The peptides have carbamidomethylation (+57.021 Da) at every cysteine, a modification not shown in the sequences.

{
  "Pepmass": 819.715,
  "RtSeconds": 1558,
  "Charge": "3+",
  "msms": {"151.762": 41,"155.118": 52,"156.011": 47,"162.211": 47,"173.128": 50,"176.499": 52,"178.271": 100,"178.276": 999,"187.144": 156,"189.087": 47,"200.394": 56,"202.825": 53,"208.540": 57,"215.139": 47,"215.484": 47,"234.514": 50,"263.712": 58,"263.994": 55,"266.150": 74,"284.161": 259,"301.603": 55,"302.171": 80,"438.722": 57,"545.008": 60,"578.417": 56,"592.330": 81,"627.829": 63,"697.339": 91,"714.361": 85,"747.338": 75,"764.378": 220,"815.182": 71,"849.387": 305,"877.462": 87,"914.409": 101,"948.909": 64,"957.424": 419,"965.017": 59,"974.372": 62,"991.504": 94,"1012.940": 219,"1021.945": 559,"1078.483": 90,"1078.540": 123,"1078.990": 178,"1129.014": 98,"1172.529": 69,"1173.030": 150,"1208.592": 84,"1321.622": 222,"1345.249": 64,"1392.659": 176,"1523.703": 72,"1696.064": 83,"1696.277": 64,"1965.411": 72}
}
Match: LSTIESESSMANESNIGDESTKK
Match confidence: 99%
Explained intensity: 56% | Cleavages seen: 14 of 22 | Protein's organism: Saccharomyces cerevisiae | Neutral mass: 2456.123 Da | Peptide ends: one end was not made by the enzyme
Marked peaks: 173.13 a(2), 187.14 int TI-CO, 189.09 int ST, 215.14 int TI, 284.16 b(3)-H2O, 302.17 b(3), 592.33 y(5), 764.38 y(7), 849.39 y(16)++, 877.46 y(8), 948.91 y(18)-NH3++, 957.42 y(18)++, 991.50 y(9), 1012.94 y(19)-H2O++, 1021.95 y(19)++, 1078.48 y(20)++, 1078.54 y(10), 1078.99 y(20)++ M+1, 1129.01 y(21)++, 1172.53 y(22)++, 1173.03 y(22)++ M+1, 1321.62 y(12), 1392.66 y(13), 1523.70 y(14)

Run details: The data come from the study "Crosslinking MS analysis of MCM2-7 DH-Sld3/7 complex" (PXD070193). This sample is of Saccharomyces cerevisiae origin. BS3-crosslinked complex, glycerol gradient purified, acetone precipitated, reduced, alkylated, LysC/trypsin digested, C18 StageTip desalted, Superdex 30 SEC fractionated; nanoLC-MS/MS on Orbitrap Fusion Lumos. Conditions of this sample: run type: fraction series; material: purified MCM2-7 double hexamer-Sld3/Sld7 protein complex; treatment: BS3 crosslinking; dose: 5 mM BS3; extract: tryptic peptides, size exclusion enriched crosslinked peptides; fraction: SEC fraction 8. Proteins were digested with trypsin. Acquisition instrument: Orbitrap Fusion Lumos.